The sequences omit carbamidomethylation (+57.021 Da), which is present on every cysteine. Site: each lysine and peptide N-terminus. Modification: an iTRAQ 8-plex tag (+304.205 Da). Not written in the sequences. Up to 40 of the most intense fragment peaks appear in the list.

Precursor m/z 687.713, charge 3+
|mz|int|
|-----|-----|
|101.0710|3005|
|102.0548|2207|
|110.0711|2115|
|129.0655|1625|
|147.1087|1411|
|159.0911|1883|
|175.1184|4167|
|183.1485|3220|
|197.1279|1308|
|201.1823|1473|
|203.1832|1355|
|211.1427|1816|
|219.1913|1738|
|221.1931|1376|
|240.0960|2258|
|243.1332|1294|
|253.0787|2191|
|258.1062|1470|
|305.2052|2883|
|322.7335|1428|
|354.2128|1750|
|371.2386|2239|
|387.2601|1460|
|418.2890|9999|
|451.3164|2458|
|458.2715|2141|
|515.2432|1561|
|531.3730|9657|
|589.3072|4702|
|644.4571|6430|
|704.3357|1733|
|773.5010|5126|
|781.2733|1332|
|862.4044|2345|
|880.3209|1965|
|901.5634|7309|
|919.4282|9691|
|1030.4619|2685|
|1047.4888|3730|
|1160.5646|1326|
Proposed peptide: ILLEQIQGGTDMSPVR [99%]
Matched intensity: 74%; Measured neutral mass: 2060.117 Da
What each peak is: {"101.07": "imm. Q", "102.05": "imm. E", "175.12": "y1", "197.13": "internal PV", "240.10": "internal EQ-H2O", "243.13": "internal LE", "258.11": "internal EQ", "354.21": "y3-NH3", "371.24": "y3", "418.29": "b1", "458.27": "y4", "515.24": "y10-H2O^2+", "531.37": "b2", "589.31": "y5", "644.46": "b3", "704.34": "y6", "773.50": "b4", "862.40": "y8", "901.56": "b5", "919.43": "y9", "1030.46": "y10-NH3", "1047.49": "y10", "1160.56": "y11"}

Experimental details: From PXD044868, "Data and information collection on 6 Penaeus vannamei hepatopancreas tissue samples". The sample originates from Penaeus vannamei. Conditions of this sample: material: hepatopancreas; treatment: white spot syndrome virus infection; time: 12 h post infection. Peptides were produced with trypsin as the protease. What were the spectra measured on? Q Exactive HF.